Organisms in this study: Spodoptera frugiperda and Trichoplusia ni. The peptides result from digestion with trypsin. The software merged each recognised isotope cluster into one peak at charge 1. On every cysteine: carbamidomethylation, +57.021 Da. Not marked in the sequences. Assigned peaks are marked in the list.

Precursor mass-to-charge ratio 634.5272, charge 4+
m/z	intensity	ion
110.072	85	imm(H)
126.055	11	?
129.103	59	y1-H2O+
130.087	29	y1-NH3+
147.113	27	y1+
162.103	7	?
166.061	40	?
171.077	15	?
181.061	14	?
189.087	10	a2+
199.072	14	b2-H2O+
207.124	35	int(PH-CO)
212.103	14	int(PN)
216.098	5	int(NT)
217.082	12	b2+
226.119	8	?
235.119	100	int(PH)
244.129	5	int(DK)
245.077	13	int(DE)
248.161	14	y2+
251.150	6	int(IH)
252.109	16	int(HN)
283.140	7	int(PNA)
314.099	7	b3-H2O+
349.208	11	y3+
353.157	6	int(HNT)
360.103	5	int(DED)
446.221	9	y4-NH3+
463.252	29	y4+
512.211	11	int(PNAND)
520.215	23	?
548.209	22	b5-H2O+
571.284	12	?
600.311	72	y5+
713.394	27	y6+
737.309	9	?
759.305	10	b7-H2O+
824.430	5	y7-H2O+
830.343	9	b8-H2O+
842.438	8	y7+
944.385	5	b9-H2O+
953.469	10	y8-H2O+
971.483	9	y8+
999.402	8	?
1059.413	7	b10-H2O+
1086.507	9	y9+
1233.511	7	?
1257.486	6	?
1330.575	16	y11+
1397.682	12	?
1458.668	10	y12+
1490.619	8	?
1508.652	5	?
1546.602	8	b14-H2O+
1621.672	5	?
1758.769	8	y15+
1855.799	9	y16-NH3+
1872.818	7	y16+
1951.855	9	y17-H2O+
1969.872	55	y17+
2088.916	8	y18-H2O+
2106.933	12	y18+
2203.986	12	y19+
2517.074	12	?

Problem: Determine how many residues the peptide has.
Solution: The peptide has 22 residues.

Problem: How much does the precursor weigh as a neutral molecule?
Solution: By the relation M = (m/z − 1.00728) × 4, M is 2534.080 Da.

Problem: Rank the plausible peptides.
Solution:
#1 ESDPHPNANDKDEDEEIHNTTK [99%]

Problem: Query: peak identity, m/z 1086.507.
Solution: The signal at m/z 1086.507 corresponds to y9+, namely the last 9 residues (DEEIHNTTK), charge 1+.

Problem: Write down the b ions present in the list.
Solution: b2.

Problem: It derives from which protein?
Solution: LOW QUALITY PROTEIN: uncharacterized protein LOC118282030 (LOC118282030, A0A9R0F1Y5, Spodoptera frugiperda), residues 1416 to 1437; number of other genes with the same peptide: 2.